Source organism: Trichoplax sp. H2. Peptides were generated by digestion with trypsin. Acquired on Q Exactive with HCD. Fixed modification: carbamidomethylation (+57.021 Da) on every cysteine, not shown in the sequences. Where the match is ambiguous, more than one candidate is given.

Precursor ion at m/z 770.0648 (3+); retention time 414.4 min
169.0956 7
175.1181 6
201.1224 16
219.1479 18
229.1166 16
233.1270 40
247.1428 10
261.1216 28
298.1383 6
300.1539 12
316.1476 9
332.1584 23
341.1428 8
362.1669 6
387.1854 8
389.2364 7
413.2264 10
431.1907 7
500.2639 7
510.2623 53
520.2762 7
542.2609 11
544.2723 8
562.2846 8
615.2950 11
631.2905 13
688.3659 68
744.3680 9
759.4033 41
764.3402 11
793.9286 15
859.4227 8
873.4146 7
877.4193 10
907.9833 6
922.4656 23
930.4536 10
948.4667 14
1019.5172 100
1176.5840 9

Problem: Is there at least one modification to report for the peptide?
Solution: No, nothing to report.

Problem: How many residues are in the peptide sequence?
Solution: The peptide has 21 residues.

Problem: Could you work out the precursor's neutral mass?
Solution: Take the m/z, subtract 1.00728, multiply what remains by 3, and you get 2307.173 Da.

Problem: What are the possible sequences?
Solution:
  VFDSISDLALDIPYAPAMLEK - 99%

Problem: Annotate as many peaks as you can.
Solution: y3 at 389.24; y4 at 520.28; y6 at 688.37; y7 at 759.40; y8 at 922.47; y9 at 1019.52; y9^2 at 510.26; b2 at 247.14; b3 at 362.17; b5 at 562.28; b7 at 764.34; b8 at 877.42; b9 at 948.47; b4-H2O at 431.19; b5-H2O at 544.27; b8-H2O at 859.42; b9-H2O at 930.45; a2 at 219.15; int AP at 169.10; int SI at 201.12; int DL at 229.12; int PY-CO at 233.13; int PY at 261.12; int DSI-H2O at 298.14; int DLA at 300.15; int DSI at 316.15; int PYA at 332.16; int SDLA at 387.19; int PAMLE at 542.26; int PYAPAM at 631.29